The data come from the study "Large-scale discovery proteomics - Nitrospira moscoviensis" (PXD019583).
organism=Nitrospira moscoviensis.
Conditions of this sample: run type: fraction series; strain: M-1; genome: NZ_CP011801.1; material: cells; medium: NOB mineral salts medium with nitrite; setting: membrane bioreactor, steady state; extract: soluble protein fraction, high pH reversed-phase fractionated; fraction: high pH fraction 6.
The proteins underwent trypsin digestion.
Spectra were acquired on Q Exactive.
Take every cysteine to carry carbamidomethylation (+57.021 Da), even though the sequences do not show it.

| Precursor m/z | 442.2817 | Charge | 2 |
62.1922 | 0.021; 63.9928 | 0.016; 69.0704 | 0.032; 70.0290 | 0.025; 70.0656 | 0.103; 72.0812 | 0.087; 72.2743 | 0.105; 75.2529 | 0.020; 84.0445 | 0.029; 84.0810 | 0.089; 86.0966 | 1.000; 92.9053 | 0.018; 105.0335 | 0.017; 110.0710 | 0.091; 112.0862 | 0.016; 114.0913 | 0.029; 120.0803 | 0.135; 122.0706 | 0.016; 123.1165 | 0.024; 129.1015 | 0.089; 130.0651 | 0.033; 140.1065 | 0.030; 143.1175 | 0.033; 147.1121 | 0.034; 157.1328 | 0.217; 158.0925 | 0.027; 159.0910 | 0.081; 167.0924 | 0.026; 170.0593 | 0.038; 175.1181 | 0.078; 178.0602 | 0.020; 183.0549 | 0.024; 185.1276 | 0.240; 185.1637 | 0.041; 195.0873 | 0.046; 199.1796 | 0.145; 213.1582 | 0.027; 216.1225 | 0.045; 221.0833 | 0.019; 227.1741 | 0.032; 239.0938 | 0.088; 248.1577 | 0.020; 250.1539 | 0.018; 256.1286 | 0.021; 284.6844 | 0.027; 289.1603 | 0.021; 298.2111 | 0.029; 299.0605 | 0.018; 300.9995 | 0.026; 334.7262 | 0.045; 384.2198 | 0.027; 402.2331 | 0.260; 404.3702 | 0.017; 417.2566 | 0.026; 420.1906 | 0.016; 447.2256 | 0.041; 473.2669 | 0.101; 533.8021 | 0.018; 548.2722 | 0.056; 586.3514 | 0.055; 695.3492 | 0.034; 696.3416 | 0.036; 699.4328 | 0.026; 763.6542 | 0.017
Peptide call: ALIIAPGTK
Estimated probability: 0.99
Other contenders: n/a
Modified residues: none | Monoisotopic mass: 882.5539 Da | Error: -5.7 ppm | Backbone bonds with an ion: 6 of 8 | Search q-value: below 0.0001 | From protein: Putative helicase (NITMOv2_3787, A0A0K2GGT4) | Protein's organism: Nitrospira moscoviensis | Neutral mass: 882.549 Da
Ion assignments: 70.0656 -> imm. P | 84.0810 -> imm. K-NH3 | 86.0966 -> imm. L/I | 129.1015 -> y1-H2O | 147.1121 -> y1 | 157.1328 -> a2 | 185.1276 -> b2 | 199.1796 -> internal-LI-CO | 227.1741 -> internal-LI | 248.1577 -> y2 | 256.1286 -> internal-PGT | 298.2111 -> b3 | 384.2198 -> y4-H2O | 402.2331 -> y4 | 473.2669 -> y5 | 586.3514 -> y6 | 699.4328 -> y7